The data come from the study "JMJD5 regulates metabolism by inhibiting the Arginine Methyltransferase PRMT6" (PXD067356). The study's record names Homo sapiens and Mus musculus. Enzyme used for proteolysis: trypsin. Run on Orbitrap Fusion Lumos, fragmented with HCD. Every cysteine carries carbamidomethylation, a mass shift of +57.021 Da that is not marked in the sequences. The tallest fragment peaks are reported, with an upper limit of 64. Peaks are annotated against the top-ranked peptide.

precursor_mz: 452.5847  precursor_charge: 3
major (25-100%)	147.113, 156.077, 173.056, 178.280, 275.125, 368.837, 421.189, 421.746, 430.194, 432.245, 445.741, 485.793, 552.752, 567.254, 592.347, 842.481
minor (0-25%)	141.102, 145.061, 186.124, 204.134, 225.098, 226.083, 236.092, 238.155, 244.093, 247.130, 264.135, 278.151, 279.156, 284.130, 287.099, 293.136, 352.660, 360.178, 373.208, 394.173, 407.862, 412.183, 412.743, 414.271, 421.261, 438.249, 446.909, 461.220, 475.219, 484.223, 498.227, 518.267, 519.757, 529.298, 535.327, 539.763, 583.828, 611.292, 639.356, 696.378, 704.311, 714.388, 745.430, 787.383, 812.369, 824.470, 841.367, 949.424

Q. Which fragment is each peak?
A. 145.06 = a1 | 147.11 = y1 | 173.06 = b1 | 186.12 = y2-H2O | 204.13 = y2 | 287.10 = b2 | 412.74 = y8-H2O++ | 421.75 = y8++ | 446.91 = p-NH3+++ | 485.79 = y9++ | 535.33 = y10++ | 592.35 = y11++ | 639.36 = int. PSGRQI | 745.43 = y7 | 824.47 = y8-H2O | 842.48 = y8

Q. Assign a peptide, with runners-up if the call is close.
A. {"(+43.01)-ENVKPSGRQIGK": "90%"}

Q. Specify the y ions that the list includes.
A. y1, y2, y7, y8, y9, y10 and y11.

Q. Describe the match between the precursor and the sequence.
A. The theoretical m/z is 452.5845, which gives an error of +0.4 ppm.

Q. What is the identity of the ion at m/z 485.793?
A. The identity of the m/z 485.793 peak is y9++: the last 9 residues (KPSGRQIGK), charge 2+.

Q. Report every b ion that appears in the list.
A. b1 and b2.